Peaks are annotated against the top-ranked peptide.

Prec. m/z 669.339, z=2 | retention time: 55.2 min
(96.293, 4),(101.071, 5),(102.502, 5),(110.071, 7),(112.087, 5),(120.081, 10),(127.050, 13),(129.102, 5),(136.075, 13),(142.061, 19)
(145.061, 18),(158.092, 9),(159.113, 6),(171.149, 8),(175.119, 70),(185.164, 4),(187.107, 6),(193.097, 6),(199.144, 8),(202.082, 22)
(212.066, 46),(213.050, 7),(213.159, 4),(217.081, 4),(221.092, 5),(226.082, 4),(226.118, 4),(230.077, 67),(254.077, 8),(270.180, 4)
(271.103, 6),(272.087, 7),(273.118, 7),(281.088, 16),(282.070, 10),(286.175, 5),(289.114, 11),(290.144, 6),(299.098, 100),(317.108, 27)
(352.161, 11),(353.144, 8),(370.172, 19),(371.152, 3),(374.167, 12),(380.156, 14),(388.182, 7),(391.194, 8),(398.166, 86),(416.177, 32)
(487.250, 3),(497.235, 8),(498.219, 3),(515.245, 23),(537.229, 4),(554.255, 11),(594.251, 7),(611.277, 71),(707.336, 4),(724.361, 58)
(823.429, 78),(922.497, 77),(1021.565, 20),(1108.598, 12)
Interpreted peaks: 299.098 is b3-H2O, 398.166 is b4-H2O, 823.429 is y7, 922.497 is y8, 611.277 is y5, 175.119 is y1, 230.077 is b2, 724.361 is y6, 212.066 is b2-H2O, 416.177 is b4, 317.108 is b3, 515.245 is b5, 202.082 is a2, 1021.565 is y9, 145.061 is a1, 136.075 is imm Y, 374.167 is y3-NH3, 1108.598 is y10, 289.114 is a3, 554.255 is y4, 158.092 is y1-NH3, 391.194 is y3, 497.235 is b5-H2O, 199.144 is int. VV, 171.149 is int. VV-CO, 273.118 is y2-NH3, 388.182 is a4, 594.251 is y5-NH3, 159.113 is int. SV-CO, 187.107 is int. SV, 193.097 is int. GY-CO, 290.144 is y2, 221.092 is int. GY, 112.087 is imm R-NH3, 286.175 is int. SVV, 707.336 is y6-NH3, 217.081 is int. TD, 270.180 is int. VLG, 537.229 is y4-NH3, 213.159 is int. VL, 185.164 is int. VL-CO, 487.250 is a5
Peptide: [Carbamidomethyl]-DGSVVVLGYTDR
Certainty: 60%
Alternatives: D[Carbamidomethyl]GSVVVLGYTDR (confidence 10%)
Measured neutral mass: 1336.663 Da

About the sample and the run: Origin (species): Escherichia coli. Digest: trypsin. MS/MS on Q Exactive, fragmentation by HCD.